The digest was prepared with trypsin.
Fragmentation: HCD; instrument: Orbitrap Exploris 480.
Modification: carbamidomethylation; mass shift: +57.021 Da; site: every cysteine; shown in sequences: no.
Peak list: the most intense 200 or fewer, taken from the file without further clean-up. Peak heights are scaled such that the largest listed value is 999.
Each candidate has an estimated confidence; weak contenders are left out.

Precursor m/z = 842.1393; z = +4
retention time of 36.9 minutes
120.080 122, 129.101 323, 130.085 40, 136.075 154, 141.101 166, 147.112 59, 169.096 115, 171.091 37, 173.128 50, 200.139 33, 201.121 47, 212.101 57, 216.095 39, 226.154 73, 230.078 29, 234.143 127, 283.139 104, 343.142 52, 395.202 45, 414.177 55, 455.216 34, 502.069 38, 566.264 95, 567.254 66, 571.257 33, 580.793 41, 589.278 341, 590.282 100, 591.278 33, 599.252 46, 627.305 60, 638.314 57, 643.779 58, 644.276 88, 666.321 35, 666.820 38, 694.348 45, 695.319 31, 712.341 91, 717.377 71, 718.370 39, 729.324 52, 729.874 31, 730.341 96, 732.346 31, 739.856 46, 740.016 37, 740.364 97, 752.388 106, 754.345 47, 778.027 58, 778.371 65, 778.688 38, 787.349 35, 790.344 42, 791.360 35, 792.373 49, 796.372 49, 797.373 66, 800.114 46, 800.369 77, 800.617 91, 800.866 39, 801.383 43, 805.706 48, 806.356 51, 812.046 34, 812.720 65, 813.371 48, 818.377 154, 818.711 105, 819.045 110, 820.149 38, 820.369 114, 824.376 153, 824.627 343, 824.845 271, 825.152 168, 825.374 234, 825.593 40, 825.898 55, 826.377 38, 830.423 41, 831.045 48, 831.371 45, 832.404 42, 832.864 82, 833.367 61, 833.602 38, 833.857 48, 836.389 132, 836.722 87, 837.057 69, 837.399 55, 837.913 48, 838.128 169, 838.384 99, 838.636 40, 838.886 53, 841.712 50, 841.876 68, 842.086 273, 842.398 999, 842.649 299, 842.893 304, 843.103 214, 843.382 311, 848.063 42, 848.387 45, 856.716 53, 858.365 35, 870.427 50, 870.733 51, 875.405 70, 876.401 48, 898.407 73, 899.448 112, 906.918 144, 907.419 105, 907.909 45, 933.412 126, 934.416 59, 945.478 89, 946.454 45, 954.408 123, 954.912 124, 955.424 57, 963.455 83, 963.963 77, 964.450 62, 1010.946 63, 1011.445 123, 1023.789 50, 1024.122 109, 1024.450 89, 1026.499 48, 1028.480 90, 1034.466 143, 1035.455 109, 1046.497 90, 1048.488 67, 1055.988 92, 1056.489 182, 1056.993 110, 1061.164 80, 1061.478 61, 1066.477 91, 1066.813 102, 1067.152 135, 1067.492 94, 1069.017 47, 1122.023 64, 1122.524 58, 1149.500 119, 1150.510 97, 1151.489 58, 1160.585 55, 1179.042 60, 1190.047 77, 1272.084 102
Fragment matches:
  120.080 immonium F
  129.101 y1-18
  130.085 y1-17
  136.075 immonium Y
  147.112 y1
  234.143 y2
  580.793 y10(2+)
  589.278 y5
  590.282 y5 13C
  666.321 y12(2+)
  666.820 y12(2+) 13C
  717.377 y6
  739.856 y13(2+)
  791.360 y21(3+)
  825.374 y15(2+)
  898.407 y16-17(2+)
  906.918 y16(2+)
  907.419 y16(2+) 13C
  945.478 y8
  963.455 y17(2+)
  963.963 y17(2+) 13C
  1046.497 b20(2+)
  1055.988 y19(2+)
  1056.489 y19(2+) 13C
  1056.993 y19(2+) 13C2
  1122.524 precursor(3+)
  1160.585 y10
Leading candidate: ASYGTAFKAPNM[Oxidation]GQLYGNFGNNTDLKPEESK (prob. 0.90)
Modifications: oxidation on M12; Error: -11.6 ppm; Share of listed intensity explained: 20%; Bond coverage: 14 of 30; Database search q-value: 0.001; Specificity: one end was not made by the enzyme